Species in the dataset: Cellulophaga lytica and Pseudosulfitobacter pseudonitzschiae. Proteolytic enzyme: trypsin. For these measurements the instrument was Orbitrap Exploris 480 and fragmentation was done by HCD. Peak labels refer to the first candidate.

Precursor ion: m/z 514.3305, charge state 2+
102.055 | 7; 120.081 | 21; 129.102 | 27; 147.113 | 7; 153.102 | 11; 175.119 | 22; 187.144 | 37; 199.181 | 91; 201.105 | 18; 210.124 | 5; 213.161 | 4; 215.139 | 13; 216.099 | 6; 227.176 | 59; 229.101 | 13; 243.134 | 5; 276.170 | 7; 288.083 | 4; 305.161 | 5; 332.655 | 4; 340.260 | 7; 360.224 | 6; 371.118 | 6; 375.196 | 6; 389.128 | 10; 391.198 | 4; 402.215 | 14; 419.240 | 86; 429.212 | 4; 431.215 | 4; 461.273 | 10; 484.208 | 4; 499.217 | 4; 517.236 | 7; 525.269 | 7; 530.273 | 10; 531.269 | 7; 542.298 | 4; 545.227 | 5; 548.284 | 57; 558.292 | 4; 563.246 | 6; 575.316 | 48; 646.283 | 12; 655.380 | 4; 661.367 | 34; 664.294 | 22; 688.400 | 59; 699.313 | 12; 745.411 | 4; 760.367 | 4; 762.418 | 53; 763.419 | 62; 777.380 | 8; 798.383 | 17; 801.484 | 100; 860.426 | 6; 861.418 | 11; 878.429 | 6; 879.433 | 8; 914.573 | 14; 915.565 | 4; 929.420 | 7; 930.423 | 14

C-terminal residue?
K = lysine.

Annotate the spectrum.
147.113 (y1 +K), 360.224 (y3 +NV), 461.273 (y4 +T), 575.316 (y5 +N), 688.400 (y6 +I), 801.484 (y7 +L), 914.573 (y8 +L), 227.176 (b2 +LL), 340.260 (b3 +L), 129.102 (y1-H2O), 558.292 (y5-NH3), 199.181 (a2), 429.212 (internal NTNV)

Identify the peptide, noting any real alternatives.
LLLINTNVK, 99%